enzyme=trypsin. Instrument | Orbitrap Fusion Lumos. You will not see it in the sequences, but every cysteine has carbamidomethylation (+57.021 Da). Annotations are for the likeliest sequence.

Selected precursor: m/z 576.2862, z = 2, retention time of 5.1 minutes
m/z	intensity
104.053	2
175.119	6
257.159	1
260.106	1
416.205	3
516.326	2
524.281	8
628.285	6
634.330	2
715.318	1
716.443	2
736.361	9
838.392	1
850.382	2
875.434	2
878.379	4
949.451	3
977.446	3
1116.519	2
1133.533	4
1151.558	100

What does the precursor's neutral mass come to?
That works out to 1150.558 Da: (m/z − 1.00728) × 2.

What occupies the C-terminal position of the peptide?
R, arginine.

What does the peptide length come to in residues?
The peptide is 9 residues long.

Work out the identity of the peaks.
175.119 y1 | 524.281 y4 | 736.361 y6 | 260.106 b2 | 416.205 b3 | 628.285 b5 | 715.318 b6 | 878.379 b7 | 977.446 b8 | 257.159 y2-17 | 875.434 y7-17 | 850.382 a7 | 949.451 a8 | 1151.558 precursor | 104.053 imm(M)

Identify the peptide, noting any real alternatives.
MQRPDSYVR (very strong, 99%)

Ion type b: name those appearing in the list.
b2, b3, b5, b6, b7 and b8.

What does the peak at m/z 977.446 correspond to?
The peak at m/z 977.446 is assigned to b8, which represents the first 8 residues (MQRPDSYV), charge 1+.

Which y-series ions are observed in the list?
y1, y4 and y6.